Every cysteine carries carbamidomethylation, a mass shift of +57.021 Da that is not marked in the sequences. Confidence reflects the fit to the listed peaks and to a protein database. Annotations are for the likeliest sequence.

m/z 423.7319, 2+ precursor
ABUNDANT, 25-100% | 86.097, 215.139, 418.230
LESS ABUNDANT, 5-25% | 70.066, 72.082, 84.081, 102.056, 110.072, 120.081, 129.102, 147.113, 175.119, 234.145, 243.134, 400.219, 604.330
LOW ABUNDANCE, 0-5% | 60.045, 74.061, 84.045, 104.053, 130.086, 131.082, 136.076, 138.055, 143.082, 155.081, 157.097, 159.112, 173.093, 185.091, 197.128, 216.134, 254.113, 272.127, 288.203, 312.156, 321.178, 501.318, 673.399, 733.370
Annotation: 60.045 [imm(S)]; 70.066 [imm(P)]; 72.082 [imm(V)]; 84.045 [imm(E-H2O)]; 84.081 [imm(K-NH3)]; 86.097 [imm(L/I)]; 102.056 [imm(E)]; 129.102 [y1-H2O]; 130.086 [y1-NH3]; 147.113 [y1]; 157.097 [int(PS-CO)]; 185.091 [int(PS)]; 197.128 [int(VP)]; 215.139 [a2]; 216.134 [y2-H2O]; 234.145 [y2]; 243.134 [b2]; 254.113 [int(PSS-H2O)]; 272.127 [int(PSS)]; 312.156 [b3-H2O]; 321.178 [y3]; 400.219 [y4-H2O]; 418.230 [y4]; 604.330 [y6]; 733.370 [y7]
ID: LESVPSSK, probability 0.99
Modified residues: none
Molecular formula: C36H63N9O14
Theoretical neutral mass: 845.4494 Da
Backbone bonds with an ion: 6 of 7
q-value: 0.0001
Order not fixed by the main ion series: S3-V4

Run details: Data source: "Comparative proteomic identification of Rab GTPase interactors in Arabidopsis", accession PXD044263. Sample source (organism): Arabidopsis thaliana. Experimental condition: strain: Col-0; material: roots; treatment: naphthyl acetic acid; dose: 5 µM; time: 3 days after treatment (17 days growth); medium: 0.3x Murashige and Skoog, 1% sucrose, liquid; extract: anti-GFP co-immunoprecipitation of crosslinked microsomes. Digestion: trypsin. The instrument in this experiment was Q Exactive.